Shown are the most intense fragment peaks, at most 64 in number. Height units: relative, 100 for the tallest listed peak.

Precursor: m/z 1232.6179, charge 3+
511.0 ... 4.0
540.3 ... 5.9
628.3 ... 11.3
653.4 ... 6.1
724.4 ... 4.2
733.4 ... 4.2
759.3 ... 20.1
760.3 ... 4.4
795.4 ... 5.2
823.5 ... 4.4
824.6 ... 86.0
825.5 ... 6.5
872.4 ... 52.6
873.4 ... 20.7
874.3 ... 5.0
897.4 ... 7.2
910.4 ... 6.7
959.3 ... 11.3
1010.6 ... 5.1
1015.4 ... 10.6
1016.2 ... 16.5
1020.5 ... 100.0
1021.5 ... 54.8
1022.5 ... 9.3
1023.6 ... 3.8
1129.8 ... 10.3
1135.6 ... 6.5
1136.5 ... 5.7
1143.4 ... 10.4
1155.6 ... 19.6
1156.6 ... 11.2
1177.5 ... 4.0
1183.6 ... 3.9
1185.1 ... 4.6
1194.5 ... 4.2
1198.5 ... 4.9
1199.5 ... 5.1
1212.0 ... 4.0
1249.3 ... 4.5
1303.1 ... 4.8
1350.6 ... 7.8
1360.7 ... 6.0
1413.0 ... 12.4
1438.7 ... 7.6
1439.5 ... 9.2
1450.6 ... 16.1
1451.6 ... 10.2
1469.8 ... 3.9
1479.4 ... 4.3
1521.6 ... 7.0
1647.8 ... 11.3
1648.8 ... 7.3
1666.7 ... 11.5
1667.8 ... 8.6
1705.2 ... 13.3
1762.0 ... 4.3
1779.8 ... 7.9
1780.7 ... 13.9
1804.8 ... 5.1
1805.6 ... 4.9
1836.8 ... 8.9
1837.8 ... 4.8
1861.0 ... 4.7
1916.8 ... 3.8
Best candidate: (tmt)-C(nem)ATELPWAPDLDLGPDPSLSQDPGAAALHDLR (0.99)
Modifications: a TMT 6/10/11-plex tag on the N-terminus and N-ethylmaleimide on C1
Elemental formula: C160[13C]4H252N41[15N]O53S
Protein's organism: Mus musculus
Neutral mass: 3694.832 Da
Interpreted peaks:
511.0 ... 4.0 y10²⁺
540.3 ... 5.9 y4
628.3 ... 11.3 ?
653.4 ... 6.1 y5
724.4 ... 4.2 y6
733.4 ... 4.2 ?
759.3 ... 20.1 b4
760.3 ... 4.4 b4+i
795.4 ... 5.2 y7
823.5 ... 4.4 ?
824.6 ... 86.0 y16²⁺
825.5 ... 6.5 ?
872.4 ... 52.6 b5
873.4 ... 20.7 b5+i
874.3 ... 5.0 ?
897.4 ... 7.2 ?
910.4 ... 6.7 ?
959.3 ... 11.3 y19²⁺
1010.6 ... 5.1 ?
1015.4 ... 10.6 y20²⁺
1016.2 ... 16.5 ?
1020.5 ... 100.0 y10
1021.5 ... 54.8 y10+i
1022.5 ... 9.3 ?
1023.6 ... 3.8 ?
1129.8 ... 10.3 y22²⁺
1135.6 ... 6.5 y11
1136.5 ... 5.7 y11+i
1143.4 ... 10.4 ?
1155.6 ... 19.6 b7
1156.6 ... 11.2 b7+i
1177.5 ... 4.0 ?
1183.6 ... 3.9 ?
1185.1 ... 4.6 ?
1194.5 ... 4.2 ?
1198.5 ... 4.9 ?
1199.5 ... 5.1 ?
1212.0 ... 4.0 ?
1249.3 ... 4.5 ?
1303.1 ... 4.8 ?
1350.6 ... 7.8 y13
1360.7 ... 6.0 ?
1413.0 ... 12.4 y27²⁺
1438.7 ... 7.6 b10
1439.5 ... 9.2 ?
1450.6 ... 16.1 ?
1451.6 ... 10.2 ?
1469.8 ... 3.9 ?
1479.4 ... 4.3 ?
1521.6 ... 7.0 ?
1647.8 ... 11.3 y16
1648.8 ... 7.3 ?
1666.7 ... 11.5 b12
1667.8 ... 8.6 b12+i
1705.2 ... 13.3 b30²⁺
1762.0 ... 4.3 ?
1779.8 ... 7.9 b13
1780.7 ... 13.9 ?
1804.8 ... 5.1 ?
1805.6 ... 4.9 ?
1836.8 ... 8.9 b14
1837.8 ... 4.8 b14+i
1861.0 ... 4.7 ?
1916.8 ... 3.8 y19

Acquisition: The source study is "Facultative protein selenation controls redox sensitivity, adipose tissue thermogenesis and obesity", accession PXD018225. In terms of species, the sample is from Mus musculus. For digestion, trypsin was used. Peptides were fragmented with CID and the spectra were recorded on LTQ Orbitrap Velos. The fragment scans are low resolution (about ±0.5 m/z).